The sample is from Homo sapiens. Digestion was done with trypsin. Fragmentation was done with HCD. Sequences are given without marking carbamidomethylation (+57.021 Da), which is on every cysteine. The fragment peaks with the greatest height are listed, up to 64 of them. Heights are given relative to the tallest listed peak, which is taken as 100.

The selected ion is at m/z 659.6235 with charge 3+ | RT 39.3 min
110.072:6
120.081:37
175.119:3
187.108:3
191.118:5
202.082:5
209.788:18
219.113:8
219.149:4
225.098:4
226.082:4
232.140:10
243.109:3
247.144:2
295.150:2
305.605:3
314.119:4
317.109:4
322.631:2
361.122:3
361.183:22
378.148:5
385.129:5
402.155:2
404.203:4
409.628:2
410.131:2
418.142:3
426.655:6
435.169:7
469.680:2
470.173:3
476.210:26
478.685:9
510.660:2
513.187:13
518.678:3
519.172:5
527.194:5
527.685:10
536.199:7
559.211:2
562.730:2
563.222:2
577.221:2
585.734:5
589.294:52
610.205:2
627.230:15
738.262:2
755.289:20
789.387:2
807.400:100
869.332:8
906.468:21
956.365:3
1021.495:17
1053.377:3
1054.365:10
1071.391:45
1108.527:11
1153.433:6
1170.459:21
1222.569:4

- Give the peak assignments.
  175.119 y1 +R; 232.140 y2 +G; 361.183 y3 +E; 476.210 y4 +D; 589.294 y5 +L; 295.150 y5 2+; 807.400 y7 +FA; 404.203 y7 2+; 906.468 y8 +V; 1021.495 y9 +D; 1108.527 y10 +S; 1222.569 y11 +N; 225.098 b2 +HS; 385.129 b3 +C; 513.187 b4 +Q; 627.230 b5 +N; 314.119 b5 2+; 755.289 b6 +Q; 378.148 b6 2+; 869.332 b7 +N; 435.169 b7 2+; 956.365 b8 +S; 478.685 b8 2+; 1071.391 b9 +D; 536.199 b9 2+; 1170.459 b10 +V; 585.734 b10 2+; 789.387 y7-H2O; 610.205 b5-NH3; 305.605 b5-NH3 2+; 738.262 b6-NH3; 426.655 b7-NH3 2+; 469.680 b8-H2O 2+; 470.173 b8-NH3 2+; 1053.377 b9-H2O; 1054.365 b9-NH3; 527.194 b9-H2O 2+; 527.685 b9-NH3 2+; 1153.433 b10-NH3; 577.221 b10-NH3 2+; 191.118 internal-FA-CO; 202.082 internal-NS; 219.113 internal-FA; 219.149 internal-VF-CO; 243.109 internal-QN; 247.144 internal-VF; 317.109 internal-NSD; 110.072 Imm-H; 120.081 Imm-F

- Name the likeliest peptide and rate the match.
  HSCQNQNSDVFALDEGR - 99%

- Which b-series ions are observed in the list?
  b2, b3, b4, b5, b6, b7, b8, b9 and b10.

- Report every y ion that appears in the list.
  y1, y2, y3, y4, y5, y7, y8, y9, y10 and y11.

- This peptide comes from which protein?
  Zinc finger and BTB domain-containing protein 2 (ZBTB2, Q8N680), residues 466 to 482.

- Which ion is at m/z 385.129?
  m/z 385.129 represents b3, namely the first 3 residues (HSC), charge 1+.